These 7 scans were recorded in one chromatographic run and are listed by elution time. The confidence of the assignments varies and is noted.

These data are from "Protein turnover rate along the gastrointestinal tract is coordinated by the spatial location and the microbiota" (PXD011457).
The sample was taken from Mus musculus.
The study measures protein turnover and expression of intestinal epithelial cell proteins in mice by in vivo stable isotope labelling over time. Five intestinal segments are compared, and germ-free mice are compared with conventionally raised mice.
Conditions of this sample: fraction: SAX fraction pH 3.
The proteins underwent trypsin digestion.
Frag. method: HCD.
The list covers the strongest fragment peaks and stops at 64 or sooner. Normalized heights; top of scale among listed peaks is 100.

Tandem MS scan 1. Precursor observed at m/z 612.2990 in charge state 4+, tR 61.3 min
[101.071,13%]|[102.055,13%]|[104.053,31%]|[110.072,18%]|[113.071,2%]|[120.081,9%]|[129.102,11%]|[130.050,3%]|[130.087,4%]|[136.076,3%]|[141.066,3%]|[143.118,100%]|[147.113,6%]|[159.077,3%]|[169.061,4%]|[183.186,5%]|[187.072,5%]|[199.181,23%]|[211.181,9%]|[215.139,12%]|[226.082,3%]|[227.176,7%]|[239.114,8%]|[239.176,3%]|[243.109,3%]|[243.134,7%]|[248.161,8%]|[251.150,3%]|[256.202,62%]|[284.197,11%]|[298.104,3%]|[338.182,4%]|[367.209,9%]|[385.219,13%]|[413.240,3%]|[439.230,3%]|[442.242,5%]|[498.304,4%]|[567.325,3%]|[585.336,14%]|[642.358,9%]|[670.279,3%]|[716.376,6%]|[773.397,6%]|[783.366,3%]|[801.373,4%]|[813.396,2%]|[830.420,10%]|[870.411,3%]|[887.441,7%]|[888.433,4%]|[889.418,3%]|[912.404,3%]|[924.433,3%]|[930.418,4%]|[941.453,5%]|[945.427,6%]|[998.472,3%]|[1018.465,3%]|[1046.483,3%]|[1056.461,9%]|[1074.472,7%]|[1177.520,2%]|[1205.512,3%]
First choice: [Carbamidomethyl]-LLEGEESRLESGMQNMSIHTK (prob. 65%); or other (prob. 35%)
Precursor neutral mass: 2445.167 Da
Annotation:
* 147.113 = y1
* 248.161 = y2
* 385.219 = y3
* 498.304 = y4
* 585.336 = y5
* 716.376 = y6
* 830.420 = y7
* 924.433 = y16++
* 284.197 = b2
* 413.240 = b3
* 129.102 = y1-H2O
* 130.087 = y1-NH3
* 367.209 = y3-H2O
* 567.325 = y5-H2O
* 813.396 = y7-NH3
* 941.453 = y8-NH3
* 143.118 = a1
* 256.202 = a2
* 159.077 = internal-EG-CO
* 169.061 = internal-EG-H2O
* 187.072 = internal-EG
* 215.139 = internal-LE-CO
* 239.114 = internal-HT
* 243.109 = internal-QN
* 243.134 = internal-LE
* 251.150 = internal-IH
* 338.182 = internal-SIH
* 439.230 = internal-SIHT
* 101.071 = Imm-Q
* 102.055 = Imm-E
* 104.053 = Imm-M
* 110.072 = Imm-H

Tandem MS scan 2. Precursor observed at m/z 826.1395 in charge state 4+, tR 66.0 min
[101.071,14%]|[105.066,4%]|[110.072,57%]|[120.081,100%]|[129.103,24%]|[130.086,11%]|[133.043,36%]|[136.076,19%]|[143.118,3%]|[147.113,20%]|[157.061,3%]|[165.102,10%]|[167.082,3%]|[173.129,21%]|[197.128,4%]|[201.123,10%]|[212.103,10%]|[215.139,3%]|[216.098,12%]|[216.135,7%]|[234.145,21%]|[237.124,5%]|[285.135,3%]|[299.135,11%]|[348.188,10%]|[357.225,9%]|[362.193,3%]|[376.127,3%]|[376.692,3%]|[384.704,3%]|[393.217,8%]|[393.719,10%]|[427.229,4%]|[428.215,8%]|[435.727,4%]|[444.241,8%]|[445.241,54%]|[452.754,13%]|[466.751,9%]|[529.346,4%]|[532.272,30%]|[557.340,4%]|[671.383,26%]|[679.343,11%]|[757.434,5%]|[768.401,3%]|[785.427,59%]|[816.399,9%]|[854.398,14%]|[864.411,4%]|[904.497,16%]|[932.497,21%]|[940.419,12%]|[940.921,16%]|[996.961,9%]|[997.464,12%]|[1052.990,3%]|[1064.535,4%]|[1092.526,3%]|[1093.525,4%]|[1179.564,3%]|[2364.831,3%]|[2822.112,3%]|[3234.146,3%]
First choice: SLRSLNNFC[Carbamidomethyl]SQIGDDRPISYC[Carbamidomethyl]HFSPNSK selected as M+2 (prob. 98%)
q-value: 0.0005
Protein match: U4/U6 small nuclear ribonucleoprotein Prp4 (Prpf4, Q9DAW6)
Residues: 216-243
Protein's organism: Mus musculus
Precursor neutral mass: 3300.529 Da (M+2 peak)
Annotation:
* 147.113 = y1
* 234.145 = y2
* 348.188 = y3
* 445.241 = y4
* 532.272 = y5
* 679.343 = y6
* 816.399 = y7
* 940.419 = y16++
* 996.961 = y17++
* 201.123 = b2
* 357.225 = b3
* 557.340 = b5
* 671.383 = b6
* 785.427 = b7
* 393.217 = b7++
* 932.497 = b8
* 466.751 = b8++
* 1092.526 = b9
* 1179.564 = b10
* 854.398 = b15++
* 129.103 = y1-H2O
* 130.086 = y1-NH3
* 216.135 = y2-H2O
* 428.215 = y4-NH3
* 427.229 = b4-NH3
* 768.401 = b7-NH3
* 384.704 = b7-NH3++
* 173.129 = a2
* 529.346 = a5
* 757.434 = a7
* 904.497 = a8
* 1064.535 = a9
* 212.103 = internal-PN
* 216.098 = internal-SQ
* 285.135 = internal-HF
* 299.135 = internal-SPN
* 376.127 = internal-C[Carbamidomethyl]SQ
* 101.071 = Imm-Q
* 110.072 = Imm-H
* 120.081 = Imm-F
* 133.043 = Imm-C(cam)
* 136.076 = Imm-Y
* 393.719 = b7++ 13C
* 940.921 = y16++ 13C
* 997.464 = y17++ 13C
* 1093.525 = b9 13C

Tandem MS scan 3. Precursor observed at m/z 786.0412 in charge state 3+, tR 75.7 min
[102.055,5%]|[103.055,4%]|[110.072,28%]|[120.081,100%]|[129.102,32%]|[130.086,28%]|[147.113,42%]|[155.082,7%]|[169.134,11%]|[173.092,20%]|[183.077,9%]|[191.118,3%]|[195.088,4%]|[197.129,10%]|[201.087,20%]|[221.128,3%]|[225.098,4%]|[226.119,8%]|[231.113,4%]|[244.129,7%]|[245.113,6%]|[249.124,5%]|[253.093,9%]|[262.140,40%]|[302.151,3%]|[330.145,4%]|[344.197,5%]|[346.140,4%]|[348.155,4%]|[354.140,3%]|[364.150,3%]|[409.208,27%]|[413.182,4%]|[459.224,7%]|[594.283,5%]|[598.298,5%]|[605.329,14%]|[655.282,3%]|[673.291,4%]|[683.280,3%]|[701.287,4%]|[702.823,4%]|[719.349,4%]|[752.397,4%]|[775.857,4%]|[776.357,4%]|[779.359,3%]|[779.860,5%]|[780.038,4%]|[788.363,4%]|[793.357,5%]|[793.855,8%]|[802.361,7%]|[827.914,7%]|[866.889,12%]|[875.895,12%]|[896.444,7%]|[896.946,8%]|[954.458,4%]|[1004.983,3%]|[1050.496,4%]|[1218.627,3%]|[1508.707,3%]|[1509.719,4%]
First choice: EAFTDHGEEFAGRGVFPVFDK selected as M+1 (prob. 90%)
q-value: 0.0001
Protein match: unspecific monooxygenase (Cyp2c65, Q148B1)
Residues: 85-105
Protein's organism: Mus musculus
Precursor neutral mass: 2355.102 Da (M+1 peak)
Annotation:
* 147.113 = y1
* 262.140 = y2
* 409.208 = y3
* 605.329 = y5
* 752.397 = y6
* 827.914 = y15++
* 896.444 = y16++
* 201.087 = b2
* 348.155 = b3
* 701.287 = b6
* 802.361 = b15++
* 875.895 = b16++
* 129.102 = y1-H2O
* 130.086 = y1-NH3
* 244.129 = y2-H2O
* 245.113 = y2-NH3
* 183.077 = b2-H2O
* 330.145 = b3-H2O
* 683.280 = b6-H2O
* 793.357 = b15-H2O++
* 866.889 = b16-H2O++
* 102.055 = a1
* 173.092 = a2
* 673.291 = a6
* 780.038 = prec-NH3+++
* 169.134 = internal-PV-CO
* 195.088 = internal-HG
* 197.129 = internal-PV
* 221.128 = internal-FT-CO
* 225.098 = internal-DH-CO
* 231.113 = internal-FT-H2O
* 249.124 = internal-FT
* 253.093 = internal-DH
* 344.197 = internal-VFP
* 346.140 = internal-FTD-H2O
* 354.140 = internal-TDH
* 364.150 = internal-FTD
* 459.224 = internal-PVFD
* 110.072 = Imm-H
* 120.081 = Imm-F
* 793.855 = b15-H2O++ 13C
* 896.946 = y16++ 13C

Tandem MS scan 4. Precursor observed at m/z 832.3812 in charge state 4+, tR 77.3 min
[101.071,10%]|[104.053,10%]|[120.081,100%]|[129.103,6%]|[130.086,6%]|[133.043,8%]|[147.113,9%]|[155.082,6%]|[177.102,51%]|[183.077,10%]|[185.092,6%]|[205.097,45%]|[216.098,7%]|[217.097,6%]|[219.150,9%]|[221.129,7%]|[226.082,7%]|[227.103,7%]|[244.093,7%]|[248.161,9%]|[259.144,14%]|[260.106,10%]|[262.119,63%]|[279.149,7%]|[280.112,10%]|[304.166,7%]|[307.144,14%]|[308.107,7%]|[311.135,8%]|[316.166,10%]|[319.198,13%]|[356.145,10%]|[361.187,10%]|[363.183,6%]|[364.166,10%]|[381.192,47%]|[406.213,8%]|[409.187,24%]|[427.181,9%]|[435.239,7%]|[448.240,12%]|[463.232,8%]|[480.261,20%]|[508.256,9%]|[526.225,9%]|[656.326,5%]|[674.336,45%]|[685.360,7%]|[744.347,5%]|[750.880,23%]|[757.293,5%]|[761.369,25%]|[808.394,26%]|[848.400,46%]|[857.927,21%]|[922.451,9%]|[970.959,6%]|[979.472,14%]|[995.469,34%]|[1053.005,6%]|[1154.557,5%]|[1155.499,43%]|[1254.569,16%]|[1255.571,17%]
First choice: EAQNTC[Carbamidomethyl]AMLTTFNEVDMSNIQEMRARHK selected as M+1 (prob. 50%); or EAQN[Deamidated]TC[Carbamidomethyl]AMLTTFNEVDMSNIQEMRARHK (prob. 30%); or EAQNTC[Carbamidomethyl]AMLTTFN[Deamidated]EVDMSNIQEMRARHK (prob. 10%)
Protein match: Dihydrolipoyllysine-residue succinyltransferase component of 2-oxoglutarate dehydrogenase complex, mitochondrial (Dlst, Q9D2G2)
Residues: 241-268
Protein's organism: Mus musculus
Precursor neutral mass: 3325.496 Da (M+1 peak)
Annotation under the best match:
* 147.113 = y1
* 685.360 = y11++
* 750.880 = y12++
* 808.394 = y13++
* 857.927 = y14++
* 922.451 = y15++
* 979.472 = y16++
* 1053.005 = y17++
* 129.103 = y1-H2O
* 130.086 = y1-NH3
* 970.959 = y16-NH3++
* 183.077 = b2-H2O
* 311.135 = b3-H2O
* 526.225 = b5-H2O
* 757.293 = b7-H2O
* 101.071 = Imm-Q
* 104.053 = Imm-M
* 120.081 = Imm-F
* 133.043 = Imm-C(cam)

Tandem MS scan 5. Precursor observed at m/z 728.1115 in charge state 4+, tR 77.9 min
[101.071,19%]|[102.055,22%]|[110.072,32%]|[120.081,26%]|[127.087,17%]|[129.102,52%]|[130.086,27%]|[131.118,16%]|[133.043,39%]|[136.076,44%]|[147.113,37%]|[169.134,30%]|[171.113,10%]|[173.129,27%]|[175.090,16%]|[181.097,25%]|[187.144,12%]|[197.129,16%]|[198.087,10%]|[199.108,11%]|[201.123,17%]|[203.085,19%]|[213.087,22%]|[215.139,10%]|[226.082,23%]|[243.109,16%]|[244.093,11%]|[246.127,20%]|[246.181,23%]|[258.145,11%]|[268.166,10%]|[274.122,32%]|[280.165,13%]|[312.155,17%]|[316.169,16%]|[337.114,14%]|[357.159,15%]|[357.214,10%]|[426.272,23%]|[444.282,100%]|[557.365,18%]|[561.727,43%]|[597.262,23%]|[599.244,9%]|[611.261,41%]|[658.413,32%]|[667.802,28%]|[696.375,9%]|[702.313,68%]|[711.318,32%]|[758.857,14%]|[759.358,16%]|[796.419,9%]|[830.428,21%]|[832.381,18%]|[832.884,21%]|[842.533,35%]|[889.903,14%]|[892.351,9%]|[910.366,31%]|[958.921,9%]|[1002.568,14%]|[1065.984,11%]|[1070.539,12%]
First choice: LC[Carbamidomethyl]GHMSSHPDVLSLENQC[Carbamidomethyl]LATLPTVK selected as M+2 (prob. 95%)
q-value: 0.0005
Protein match: Telomerase protein component 1 (Tep1, P97499)
Residues: 94-119
Protein's organism: Mus musculus
Precursor neutral mass: 2908.417 Da (M+2 peak)
Annotation:
* 147.113 = y1
* 246.181 = y2
* 444.282 = y4
* 557.365 = y5
* 658.413 = y6
* 842.533 = y8
* 1002.568 = y9
* 274.122 = b2
* 599.244 = b5
* 910.366 = b8
* 561.727 = b10++
* 611.261 = b11++
* 667.802 = b12++
* 711.318 = b13++
* 832.381 = b15++
* 129.102 = y1-H2O
* 130.086 = y1-NH3
* 426.272 = y4-H2O
* 892.351 = b8-H2O
* 702.313 = b13-H2O++
* 758.857 = b14-H2O++
* 246.127 = a2
* 171.113 = internal-PT-CO
* 173.129 = internal-LS-CO
* 181.097 = internal-PT-H2O
* 187.144 = internal-TL-CO
* 197.129 = internal-TL-H2O
* 199.108 = internal-PT
* 201.123 = internal-LS
* 213.087 = internal-PD
* 215.139 = internal-TL
* 226.082 = internal-EN-H2O
* 243.109 = internal-NQ
* 244.093 = internal-EN
* 312.155 = internal-PDV
* 101.071 = Imm-Q
* 102.055 = Imm-E
* 110.072 = Imm-H
* 133.043 = Imm-C(cam)
* 759.358 = b14-H2O++ 13C
* 832.884 = b15++ 13C

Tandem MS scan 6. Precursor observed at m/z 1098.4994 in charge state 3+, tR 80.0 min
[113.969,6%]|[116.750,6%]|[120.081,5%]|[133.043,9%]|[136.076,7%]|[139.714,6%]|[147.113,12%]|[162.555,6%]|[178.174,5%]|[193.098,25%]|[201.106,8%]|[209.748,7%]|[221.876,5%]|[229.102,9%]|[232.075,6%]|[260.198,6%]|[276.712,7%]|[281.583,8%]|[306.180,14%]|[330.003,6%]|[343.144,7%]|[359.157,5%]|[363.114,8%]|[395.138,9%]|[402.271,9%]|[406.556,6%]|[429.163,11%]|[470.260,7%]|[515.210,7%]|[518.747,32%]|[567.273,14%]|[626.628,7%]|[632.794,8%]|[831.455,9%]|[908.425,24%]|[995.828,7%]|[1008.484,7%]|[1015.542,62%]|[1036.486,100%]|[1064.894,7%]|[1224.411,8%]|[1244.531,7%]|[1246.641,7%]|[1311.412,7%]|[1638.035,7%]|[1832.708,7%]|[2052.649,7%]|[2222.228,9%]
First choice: [Carbamidomethyl]-YLGRMTEQPMMC[Carbamidomethyl]AYC[Carbamidomethyl]VTEPSAGSDVAAIK (prob. 35%); or other (prob. 65%)
Precursor neutral mass: 3292.476 Da
Annotation:
* 147.113 = y1
* 260.198 = y2
* 402.271 = y4
* 831.455 = y9
* 1015.542 = y11
* 908.425 = b7
* 1036.486 = b8
* 518.747 = b8++
* 567.273 = b9++
* 632.794 = b10++
* 193.098 = a1
* 306.180 = a2
* 201.106 = internal-PM-CO
* 229.102 = internal-PM
* 232.075 = internal-C[Carbamidomethyl]A
* 359.157 = internal-TEQ
* 363.114 = internal-MC[Carbamidomethyl]A
* 395.138 = internal-C[Carbamidomethyl]AY
* 515.210 = internal-PSAGSD
* 133.043 = Imm-C(cam)
* 136.076 = Imm-Y

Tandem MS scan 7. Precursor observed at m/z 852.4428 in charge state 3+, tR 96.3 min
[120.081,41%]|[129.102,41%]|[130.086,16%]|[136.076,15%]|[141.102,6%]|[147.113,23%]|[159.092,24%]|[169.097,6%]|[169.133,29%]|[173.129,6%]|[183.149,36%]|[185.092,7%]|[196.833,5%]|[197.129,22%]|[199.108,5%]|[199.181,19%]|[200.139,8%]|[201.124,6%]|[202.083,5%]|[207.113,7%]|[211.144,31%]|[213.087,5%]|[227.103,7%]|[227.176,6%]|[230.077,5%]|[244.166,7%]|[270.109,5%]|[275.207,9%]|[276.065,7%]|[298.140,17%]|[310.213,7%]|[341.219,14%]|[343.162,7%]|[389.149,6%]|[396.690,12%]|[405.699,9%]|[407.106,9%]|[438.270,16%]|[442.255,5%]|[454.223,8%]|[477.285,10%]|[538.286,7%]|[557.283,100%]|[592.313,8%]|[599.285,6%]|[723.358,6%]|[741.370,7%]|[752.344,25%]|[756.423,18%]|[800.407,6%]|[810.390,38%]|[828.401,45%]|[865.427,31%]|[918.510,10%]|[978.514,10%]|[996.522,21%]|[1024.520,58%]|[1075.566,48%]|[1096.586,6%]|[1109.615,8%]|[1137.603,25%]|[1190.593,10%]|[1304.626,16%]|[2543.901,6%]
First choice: RWVDPSSPVLLNDPILC[Carbamidomethyl]DMAKK selected as M+1 (prob. 99%)
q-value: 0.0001
Protein match: Aldo-keto reductase family 1, member C19 (Akr1c19, G3X9Y6)
Residues: 226-247
Protein's organism: Mus musculus
Precursor neutral mass: 2554.307 Da (M+1 peak)
Annotation:
* 147.113 = y1
* 275.207 = y2
* 477.285 = y4
* 592.313 = y5
* 752.344 = y6
* 865.427 = y7
* 978.514 = y8
* 1075.566 = y9
* 538.286 = y9++
* 1190.593 = y10
* 1304.626 = y11
* 442.255 = b3
* 557.283 = b4
* 741.370 = b6
* 828.401 = b7
* 1024.520 = b9
* 1137.603 = b10
* 129.102 = y1-H2O
* 130.086 = y1-NH3
* 723.358 = b6-H2O
* 810.390 = b7-H2O
* 405.699 = b7-H2O++
* 454.223 = b8-H2O++
* 800.407 = a7
* 996.522 = a9
* 1109.615 = a10
* 169.133 = internal-PV-CO
* 183.149 = internal-PI-CO
* 185.092 = internal-PS
* 197.129 = internal-PV
* 199.181 = internal-LL-CO
* 200.139 = internal-AK
* 202.083 = internal-ND-CO
* 211.144 = internal-PI
* 213.087 = internal-DP
* 227.176 = internal-LL
* 230.077 = internal-ND
* 276.065 = internal-C[Carbamidomethyl]D
* 310.213 = internal-PVL
* 341.219 = internal-LLN
* 343.162 = internal-LND
* 389.149 = internal-LC[Carbamidomethyl]D
* 407.106 = internal-C[Carbamidomethyl]DM
* 599.285 = internal-PILC[Carbamidomethyl]D
* 159.092 = Imm-W